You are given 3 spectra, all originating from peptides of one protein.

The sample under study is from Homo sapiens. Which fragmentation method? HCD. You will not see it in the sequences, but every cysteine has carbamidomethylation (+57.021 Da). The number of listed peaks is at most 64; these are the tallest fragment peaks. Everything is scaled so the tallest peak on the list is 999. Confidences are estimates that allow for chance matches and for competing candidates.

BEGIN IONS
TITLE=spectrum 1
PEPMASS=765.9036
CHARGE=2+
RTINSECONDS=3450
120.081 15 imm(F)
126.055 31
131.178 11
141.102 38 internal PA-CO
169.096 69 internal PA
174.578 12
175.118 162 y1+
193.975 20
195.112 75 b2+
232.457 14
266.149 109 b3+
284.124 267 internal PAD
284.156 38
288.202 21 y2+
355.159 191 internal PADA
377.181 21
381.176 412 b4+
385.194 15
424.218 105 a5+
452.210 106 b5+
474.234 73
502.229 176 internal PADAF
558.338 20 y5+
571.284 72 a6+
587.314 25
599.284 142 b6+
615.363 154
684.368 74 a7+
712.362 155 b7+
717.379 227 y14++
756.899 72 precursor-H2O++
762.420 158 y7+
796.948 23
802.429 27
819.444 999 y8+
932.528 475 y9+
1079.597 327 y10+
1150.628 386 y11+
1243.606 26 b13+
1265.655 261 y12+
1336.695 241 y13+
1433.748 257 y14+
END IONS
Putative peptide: PPADAFIGFGGNVIR - 99%

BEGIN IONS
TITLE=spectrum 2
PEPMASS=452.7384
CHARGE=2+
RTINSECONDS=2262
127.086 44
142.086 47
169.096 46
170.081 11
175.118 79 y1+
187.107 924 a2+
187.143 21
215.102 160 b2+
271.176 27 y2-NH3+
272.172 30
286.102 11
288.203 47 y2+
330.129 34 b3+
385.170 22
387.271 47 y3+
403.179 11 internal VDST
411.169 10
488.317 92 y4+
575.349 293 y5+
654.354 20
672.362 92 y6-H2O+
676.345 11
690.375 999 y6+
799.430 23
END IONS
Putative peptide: DVDSTVIR - 99%

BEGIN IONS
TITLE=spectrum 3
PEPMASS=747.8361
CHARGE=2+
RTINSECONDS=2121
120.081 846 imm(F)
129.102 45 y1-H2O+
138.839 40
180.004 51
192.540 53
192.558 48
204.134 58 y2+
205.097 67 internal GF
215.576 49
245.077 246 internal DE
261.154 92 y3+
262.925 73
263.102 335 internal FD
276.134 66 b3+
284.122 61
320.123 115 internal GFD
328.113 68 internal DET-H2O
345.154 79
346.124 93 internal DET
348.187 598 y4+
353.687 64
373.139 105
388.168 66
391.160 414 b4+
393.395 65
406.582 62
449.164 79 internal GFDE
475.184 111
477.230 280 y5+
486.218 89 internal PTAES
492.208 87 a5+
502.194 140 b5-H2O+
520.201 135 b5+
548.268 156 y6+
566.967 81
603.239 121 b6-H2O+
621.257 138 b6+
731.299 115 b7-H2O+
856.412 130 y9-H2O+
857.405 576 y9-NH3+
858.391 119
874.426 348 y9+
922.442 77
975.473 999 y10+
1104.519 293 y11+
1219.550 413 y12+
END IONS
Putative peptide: AGFDETQPTAESGGK - 99%

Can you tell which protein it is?
Phosphoserine phosphatase (PSPH, P78330).

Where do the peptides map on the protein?
DVDSTVIR (20-27), AGFDETQPTAESGGK (144-158), PPADAFIGFGGNVIR (188-202).

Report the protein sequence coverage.
38 of 225 residues; coverage 17%.